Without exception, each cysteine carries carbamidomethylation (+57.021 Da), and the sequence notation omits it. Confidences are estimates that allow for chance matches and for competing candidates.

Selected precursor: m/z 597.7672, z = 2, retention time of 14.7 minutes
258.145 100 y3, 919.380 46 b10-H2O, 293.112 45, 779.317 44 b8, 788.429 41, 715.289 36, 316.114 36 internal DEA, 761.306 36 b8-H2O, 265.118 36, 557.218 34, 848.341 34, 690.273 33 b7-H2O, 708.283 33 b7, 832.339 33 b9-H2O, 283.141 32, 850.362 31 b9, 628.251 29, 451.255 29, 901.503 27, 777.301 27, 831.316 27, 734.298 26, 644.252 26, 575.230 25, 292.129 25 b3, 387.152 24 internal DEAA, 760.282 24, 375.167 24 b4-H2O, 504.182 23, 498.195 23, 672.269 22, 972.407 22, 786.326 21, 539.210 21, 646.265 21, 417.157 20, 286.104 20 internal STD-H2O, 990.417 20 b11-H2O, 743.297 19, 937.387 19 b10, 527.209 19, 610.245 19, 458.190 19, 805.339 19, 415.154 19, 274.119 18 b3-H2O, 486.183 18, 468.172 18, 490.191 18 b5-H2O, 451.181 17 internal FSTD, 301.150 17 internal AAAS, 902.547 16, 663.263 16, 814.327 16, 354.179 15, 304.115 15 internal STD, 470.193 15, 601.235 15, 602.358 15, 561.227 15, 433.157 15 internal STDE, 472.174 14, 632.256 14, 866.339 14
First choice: GFSTDEAAASAPA
Chance of being right: 80%
Observed mass: 1193.520 Da

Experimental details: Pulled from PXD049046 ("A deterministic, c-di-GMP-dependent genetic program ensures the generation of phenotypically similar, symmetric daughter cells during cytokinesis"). In terms of species, the sample is from Myxococcus xanthus. Sample conditions: material: cells; treatment: biotin 100 µM and cephalexin 35 µg/ml; time: 4 h; medium: 1% CTT liquid medium; extract: streptavidin enrichment of biotinylated proteins, on-bead tryptic digest. Proteins were proteolysed with trypsin. Fragmentation: HCD; instrument: Orbitrap Exploris 480.